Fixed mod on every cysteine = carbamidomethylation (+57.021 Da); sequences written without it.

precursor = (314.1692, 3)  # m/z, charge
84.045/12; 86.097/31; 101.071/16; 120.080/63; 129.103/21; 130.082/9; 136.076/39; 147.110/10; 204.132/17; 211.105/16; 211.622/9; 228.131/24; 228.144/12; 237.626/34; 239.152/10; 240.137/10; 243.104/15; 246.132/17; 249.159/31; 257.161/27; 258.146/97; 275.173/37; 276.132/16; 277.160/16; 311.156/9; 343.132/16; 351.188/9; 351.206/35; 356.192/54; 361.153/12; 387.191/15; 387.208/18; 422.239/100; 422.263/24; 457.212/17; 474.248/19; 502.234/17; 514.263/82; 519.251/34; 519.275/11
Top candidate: LNQYFQK
Estimated probability: 95%
Chemical formula: C44H65N11O12
Calculated monoisotopic mass: 939.4814 Da
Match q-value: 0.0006
Species: Homo sapiens
Observed mass: 939.486 Da
Residues the ladder does not order: L1-N2
Identified fragments: 147.110 y1, 275.173 y2, 422.239 y3, 211.622 y3^2, 228.131 b2, 356.192 b3, 519.251 b4, 129.103 y1-H2O, 257.161 y2-H2O, 258.146 y2-NH3, 211.105 b2-NH3, 502.234 b4-NH3, 276.132 int FQ, 84.045 imm. Q-NH3, 86.097 imm. L/I, 101.071 imm. Q, 120.080 imm. F, 136.076 imm. Y

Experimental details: Sample from Homo sapiens. Tryptic digest of 4 µg cell lysate injected directly onto a 2 m, 100 µm i.d. monolithic silica C18 capillary column; 8 h gradient at 500 nL/min; TripleTOF 5600. Recorded for this sample: strain: 201B7 induced pluripotent stem cell line (passage 32); material: cell lysate tryptic digest. The digesting enzyme was trypsin. Acquisition was done on TripleTOF 5600.